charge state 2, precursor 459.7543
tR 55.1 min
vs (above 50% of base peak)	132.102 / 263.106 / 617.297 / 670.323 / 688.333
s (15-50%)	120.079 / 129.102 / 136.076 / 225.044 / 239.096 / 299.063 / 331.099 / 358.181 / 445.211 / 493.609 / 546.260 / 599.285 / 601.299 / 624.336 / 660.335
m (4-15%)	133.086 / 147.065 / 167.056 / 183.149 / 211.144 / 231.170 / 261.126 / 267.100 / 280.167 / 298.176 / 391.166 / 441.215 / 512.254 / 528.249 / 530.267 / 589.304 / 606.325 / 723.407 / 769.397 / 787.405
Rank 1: SPLM[Oxidation]TAAVL (0.99)
Formula: C40H71N9O13S | Intensity explained: 69% | Cleavages seen: 6 of 8 | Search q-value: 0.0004 | Protein match: Pyridoxal-dependent decarboxylase domain-containing protein 1 (PDXDC1, Q6P996) | Protein's organism: Homo sapiens | Measured neutral mass: 917.494 Da
Annotation: 132.102 (y1), 183.149 (int(PL-CO)), 211.144 (int(PL)), 231.170 (y2), 261.126 (int(LM[Oxidation])), 280.167 (b3-H2O), 298.176 (b3), 358.181 (int(PLM[Oxidation])), 391.166 (int(M[Oxidation]TAA)), 445.211 (b4), 528.249 (b5-H2O), 530.267 (int(PLM[Oxidation]TA)), 546.260 (b5), 589.304 (a6), 599.285 (b6-H2O), 601.299 (int(PLM[Oxidation]TAA)), 617.297 (b6), 624.336 (b7-CH4SO), 660.335 (a7), 670.323 (b7-H2O), 688.333 (b7), 723.407 (b8-CH4SO), 769.397 (b8-H2O), 787.405 (b8)

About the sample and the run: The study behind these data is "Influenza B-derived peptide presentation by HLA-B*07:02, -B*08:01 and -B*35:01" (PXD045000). The sample was obtained from Homo sapiens. Recorded for this sample: strain: C1R.B*35:01; material: B-lymphoblastoid cells; genotype: transfected with HLA-B*35:01; treatment: uninfected; extract: HLA class I peptides immunopurified with W6/32 antibody; fraction: pool 4. Take into account that no protease digestion was applied to these peptides. Acquired on Q Exactive.